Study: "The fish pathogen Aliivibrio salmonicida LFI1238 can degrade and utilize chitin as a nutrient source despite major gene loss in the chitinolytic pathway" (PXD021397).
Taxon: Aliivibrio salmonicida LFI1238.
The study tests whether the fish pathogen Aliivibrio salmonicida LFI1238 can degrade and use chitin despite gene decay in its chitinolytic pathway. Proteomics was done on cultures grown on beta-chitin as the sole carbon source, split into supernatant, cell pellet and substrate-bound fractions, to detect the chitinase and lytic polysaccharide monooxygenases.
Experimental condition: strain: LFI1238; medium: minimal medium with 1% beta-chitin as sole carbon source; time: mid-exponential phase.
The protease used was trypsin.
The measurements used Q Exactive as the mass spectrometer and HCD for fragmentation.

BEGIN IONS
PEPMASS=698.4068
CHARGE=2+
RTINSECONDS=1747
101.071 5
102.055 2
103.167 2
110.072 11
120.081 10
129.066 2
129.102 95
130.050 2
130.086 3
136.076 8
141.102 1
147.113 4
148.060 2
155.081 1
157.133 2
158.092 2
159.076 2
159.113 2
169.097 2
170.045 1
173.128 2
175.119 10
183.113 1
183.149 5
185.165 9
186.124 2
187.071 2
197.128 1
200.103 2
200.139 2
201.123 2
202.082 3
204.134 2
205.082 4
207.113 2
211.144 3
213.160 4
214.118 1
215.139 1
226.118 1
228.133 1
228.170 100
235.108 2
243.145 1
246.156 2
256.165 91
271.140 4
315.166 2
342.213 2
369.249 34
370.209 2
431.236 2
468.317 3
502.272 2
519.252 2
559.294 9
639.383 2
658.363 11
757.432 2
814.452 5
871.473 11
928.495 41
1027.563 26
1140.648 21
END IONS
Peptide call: [Carbamidomethyl]-VVIVGGGVVGANAAR, probability 70%
Annotation:
  175.119 y1
  246.156 y2
  431.236 y4
  502.272 y5
  559.294 y6
  658.363 y7
  757.432 y8
  814.452 y9
  871.473 y10
  928.495 y11
  1027.563 y12
  1140.648 y13
  256.165 b2
  369.249 b3
  468.317 b4
  639.383 b7
  158.092 y1-NH3
  129.102 a1
  228.170 a2
  101.071 int(GA-CO)
  129.066 int(GA)
  185.165 int(VI-CO)
  213.160 int(VI)
  214.118 int(VGG)
  228.133 int(VGA)
  271.140 int(VGGG)